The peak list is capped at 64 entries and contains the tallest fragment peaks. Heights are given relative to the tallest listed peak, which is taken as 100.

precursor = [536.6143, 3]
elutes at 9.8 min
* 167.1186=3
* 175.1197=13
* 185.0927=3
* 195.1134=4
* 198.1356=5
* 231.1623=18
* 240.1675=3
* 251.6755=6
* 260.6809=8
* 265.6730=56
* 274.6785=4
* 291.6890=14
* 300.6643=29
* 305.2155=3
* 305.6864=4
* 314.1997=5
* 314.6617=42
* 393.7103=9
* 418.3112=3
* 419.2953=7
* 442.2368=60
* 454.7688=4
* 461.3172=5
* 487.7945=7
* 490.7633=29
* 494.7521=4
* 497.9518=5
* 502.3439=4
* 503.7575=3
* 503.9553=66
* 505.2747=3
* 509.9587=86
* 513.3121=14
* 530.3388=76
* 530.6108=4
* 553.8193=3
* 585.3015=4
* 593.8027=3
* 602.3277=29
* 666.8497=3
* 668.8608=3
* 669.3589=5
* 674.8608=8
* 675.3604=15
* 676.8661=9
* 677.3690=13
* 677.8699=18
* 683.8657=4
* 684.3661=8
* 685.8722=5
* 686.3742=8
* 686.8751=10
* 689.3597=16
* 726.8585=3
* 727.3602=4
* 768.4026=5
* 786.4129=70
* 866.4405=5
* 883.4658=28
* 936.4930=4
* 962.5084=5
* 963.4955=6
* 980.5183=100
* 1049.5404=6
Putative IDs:
1. (tmtpro)-RS(ph)PPPSPTTQR 99%
Modified residues: a TMTpro tag on the N-terminus and phosphorylation on S2
Backbone bonds with an ion: 8 of 10
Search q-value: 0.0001
Measured neutral mass: 1606.821 Da
Order taken from the database: T8-Q10
Labelled peaks: y9+ (980.52); b2-H3PO4+ (530.34); y7+ (786.41); precursor-H3PO4+++ (503.96); y8++ (442.24); b2-H3PO4++ (265.67); b2++ (314.66); y9++ (490.76); y5+ (602.33); y8+ (883.47); b1++ (231.16); y6+ (689.36); y1+ (175.12); y7++ (393.71); y9-NH3+ (963.50); y10-H3PO4+ (1049.54); b3-H3PO4++ (314.20); y9-H2O+ (962.51); b1+ (461.32); y8-NH3+ (866.44); y7-H2O+ (768.40); internal-PP (195.11); precursor-H2O+++ (530.61); b6-H2O++ (494.75); b6-H3PO4++ (454.77); y5-NH3+ (585.30); whole tag (305.22); b8-H3PO4++ (553.82); internal-PS (185.09); b8-H2O++ (593.80); y4+ (505.27); b6++ (503.76); internal-PP-CO (167.12)

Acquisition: Sample origin: Mus musculus. Conditions of this sample: strain: C57BL/6J; material: substantia nigra; extract: phosphopeptide enrichment (Fe-NTA); method: TMTpro multiplex, Orbitrap LC-MS/MS; mixed conditions: alpha-synuclein monomer or preformed fibril injection, normoxia (21% oxygen) or hypoxia (11% oxygen). Peptides were produced with trypsin as the protease. Fragment ions were generated by HCD.